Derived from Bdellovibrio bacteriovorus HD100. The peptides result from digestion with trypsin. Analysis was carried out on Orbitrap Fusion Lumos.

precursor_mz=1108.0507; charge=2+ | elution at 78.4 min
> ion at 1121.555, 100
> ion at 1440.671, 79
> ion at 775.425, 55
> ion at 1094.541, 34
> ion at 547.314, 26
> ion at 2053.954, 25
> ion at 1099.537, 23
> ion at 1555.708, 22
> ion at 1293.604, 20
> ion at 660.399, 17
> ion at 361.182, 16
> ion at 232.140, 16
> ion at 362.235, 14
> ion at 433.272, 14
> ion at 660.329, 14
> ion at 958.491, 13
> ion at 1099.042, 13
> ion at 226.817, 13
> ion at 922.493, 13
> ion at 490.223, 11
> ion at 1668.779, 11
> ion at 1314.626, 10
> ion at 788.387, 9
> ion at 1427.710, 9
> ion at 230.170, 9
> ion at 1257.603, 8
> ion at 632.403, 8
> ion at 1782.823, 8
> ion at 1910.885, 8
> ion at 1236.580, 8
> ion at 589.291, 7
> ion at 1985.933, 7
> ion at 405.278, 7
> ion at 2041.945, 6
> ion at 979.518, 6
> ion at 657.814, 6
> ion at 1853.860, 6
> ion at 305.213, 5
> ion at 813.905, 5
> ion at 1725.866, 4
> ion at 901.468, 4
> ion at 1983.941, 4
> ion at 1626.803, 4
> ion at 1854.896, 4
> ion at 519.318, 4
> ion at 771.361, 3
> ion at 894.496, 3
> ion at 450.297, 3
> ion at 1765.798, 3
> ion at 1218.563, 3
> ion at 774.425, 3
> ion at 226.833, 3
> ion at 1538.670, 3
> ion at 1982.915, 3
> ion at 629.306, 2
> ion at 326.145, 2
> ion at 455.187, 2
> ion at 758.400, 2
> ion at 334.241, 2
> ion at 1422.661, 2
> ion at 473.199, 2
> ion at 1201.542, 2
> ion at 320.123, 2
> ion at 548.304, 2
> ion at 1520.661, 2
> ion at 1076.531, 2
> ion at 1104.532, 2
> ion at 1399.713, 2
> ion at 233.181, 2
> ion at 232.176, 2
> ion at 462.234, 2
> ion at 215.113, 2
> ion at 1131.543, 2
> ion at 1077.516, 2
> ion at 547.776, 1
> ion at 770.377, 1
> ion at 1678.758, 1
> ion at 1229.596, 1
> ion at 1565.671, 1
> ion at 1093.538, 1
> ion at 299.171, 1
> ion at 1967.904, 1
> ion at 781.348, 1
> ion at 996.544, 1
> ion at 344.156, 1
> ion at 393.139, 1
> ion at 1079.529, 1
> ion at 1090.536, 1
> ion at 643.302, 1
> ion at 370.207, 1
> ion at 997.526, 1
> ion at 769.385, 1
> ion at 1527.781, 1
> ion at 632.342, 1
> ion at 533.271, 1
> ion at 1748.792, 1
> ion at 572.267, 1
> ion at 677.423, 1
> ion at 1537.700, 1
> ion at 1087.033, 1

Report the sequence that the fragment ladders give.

The precursor at m/z 1108.0507 with charge 2+ has a neutral mass of 2214.087 Da.

y-ion ladder, read starting at the C-terminus, from H2O plus a proton (19.018):
y2 232.140: +213.122 = maybe G + R, or N + V; order not shown
y3 361.182: +129.042 = E
y4 490.223: +129.041 = E
y5 589.291: +99.068 = V
y6 660.329: +71.038 = A
y7 788.387: +128.058 = Q
y8 901.468: +113.081 = L/I
y9 958.491: +57.023 = G
y10 1121.555: +163.064 = Y
y11 1236.580: +115.025 = D
y12 1293.604: +57.024 = G
y13 1440.671: +147.067 = F
y14 1555.708: +115.037 = D
y15 1668.779: +113.071 = L/I
y16 1782.823: +114.044 = N
y17 1853.860: +71.037 = A
The whole peptide (MH+) lies 361.23 above the last y ion, matching G with the terminal +304.21

In the b series, reading runs from the N-terminus and begins at a proton (1.007):
b1 362.235: +361.228 = G with the terminal +304.21
b2 433.272: +71.037 = A
b3 547.314: +114.042 = N
b4 660.399: +113.085 = L/I
b5 775.425: +115.026 = D
b6 922.493: +147.068 = F
b7 979.518: +57.025 = G
b8 1094.541: +115.023 = D
b9 1257.603: +163.062 = Y
b10 1314.626: +57.023 = G
b11 1427.710: +113.084 = L/I
b13 1626.803: +199.093 = maybe A + Q; order not shown
b14 1725.866: +99.063 = V
b16 1983.941: +258.075 = a mass that would fit E + E
Subtract the last b ion from the whole peptide (MH+, less water): 213.14 = maybe G + R; order not shown

What the steps support is [+304.2071]-GANLDFGDYGLQAVEE<gap 213.122>; they leave the rest open. I and L are not distinguished.

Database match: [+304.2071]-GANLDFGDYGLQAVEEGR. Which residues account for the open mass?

The gap of 213.122 is GR, calculated 213.123.
Peptide mass: 2214.088 Da (calculated).

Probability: 0.99
Interpreted peaks:
- y2-17, 215.113
- y2, 232.140
- int. ANL, 299.171
- whole tag, 305.213
- int. DFG, 320.123
- a1, 334.241
- y3-17, 344.156
- y3, 361.182
- b1, 362.235
- int. GLQA, 370.207
- int. GDYG, 393.139
- a2, 405.278
- b2, 433.272
- int. YGLQ, 462.234
- y4-17, 473.199
- y4, 490.223
- a3, 519.318
- b3, 547.314
- y5-17, 572.267
- y5, 589.291
- a4, 632.403
- y6-17, 643.302
- y6, 660.329
- b4, 660.399
- b5-17, 758.400
- y7-18, 770.377
- y7-17, 771.361
- b5, 775.425
- y7, 788.387
- a6, 894.496
- y8, 901.468
- b6, 922.493
- y9, 958.491
- b7, 979.518
- b8-18, 1076.531
- b8-17, 1077.516
- b8, 1094.541
- prec-18^2+, 1099.042
- prec-17^2+, 1099.537
- y10-17, 1104.532
- y10, 1121.555
- y11-18, 1218.563
- y11, 1236.580
- b9, 1257.603
- y12, 1293.604
- b10, 1314.626
- a11, 1399.713
- y13-18, 1422.661
- b11, 1427.710
- y13, 1440.671
- y14-18, 1537.700
- y14-17, 1538.670
- y14, 1555.708
- b13, 1626.803
- y15, 1668.779
- b14, 1725.866
- y16-17, 1765.798
- y16, 1782.823
- y17, 1853.860
- b16, 1983.941